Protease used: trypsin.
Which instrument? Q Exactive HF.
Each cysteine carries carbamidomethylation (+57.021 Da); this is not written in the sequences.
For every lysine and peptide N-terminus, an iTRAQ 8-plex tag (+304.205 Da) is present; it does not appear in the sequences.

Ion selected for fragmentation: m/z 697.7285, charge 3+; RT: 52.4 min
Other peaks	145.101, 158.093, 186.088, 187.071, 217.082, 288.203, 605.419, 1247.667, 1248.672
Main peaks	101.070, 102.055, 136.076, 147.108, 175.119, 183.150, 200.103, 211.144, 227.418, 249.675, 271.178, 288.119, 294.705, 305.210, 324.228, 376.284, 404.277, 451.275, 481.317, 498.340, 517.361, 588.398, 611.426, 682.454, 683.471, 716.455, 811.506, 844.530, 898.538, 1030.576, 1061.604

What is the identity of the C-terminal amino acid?
R (arginine).

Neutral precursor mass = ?
Applying (m/z − 1.00728) × 3 yields 2090.164 Da.

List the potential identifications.
VLAQQGEYSEAIPILR
Conf.: 0.99
Close rivals: none in contention

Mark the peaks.
101.07 is Imm-Q; 102.06 is Imm-E; 136.08 is Imm-Y; 158.09 is y1-NH3; 175.12 is y1; 183.15 is IP-CO internal; 186.09 is QG internal; 187.07 is GE internal; 200.10 is AQ internal; 211.14 is IP internal; 217.08 is SE internal; 249.68 is y4²⁺; 271.18 is y2-NH3; 288.12 is SEA internal; 288.20 is y2; 305.21 is whole tag; 324.23 is IPI internal; 376.28 is a1; 404.28 is b1; 481.32 is y4-NH3; 498.34 is y4; 517.36 is b2; 588.40 is b3; 611.43 is y5; 682.45 is y6; 716.46 is b4; 811.51 is y7; 844.53 is b5; 898.54 is y8; 1030.58 is b7; 1061.60 is y9; 1247.67 is y11; 1248.67 is y11 M+1

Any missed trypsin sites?
No site was missed.

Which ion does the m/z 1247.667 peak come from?
What appears at m/z 1247.667 is y11, namely the last 11 residues (GEYSEAIPILR), charge 1+.

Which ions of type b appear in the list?
b1, b2, b3, b4, b5 and b7.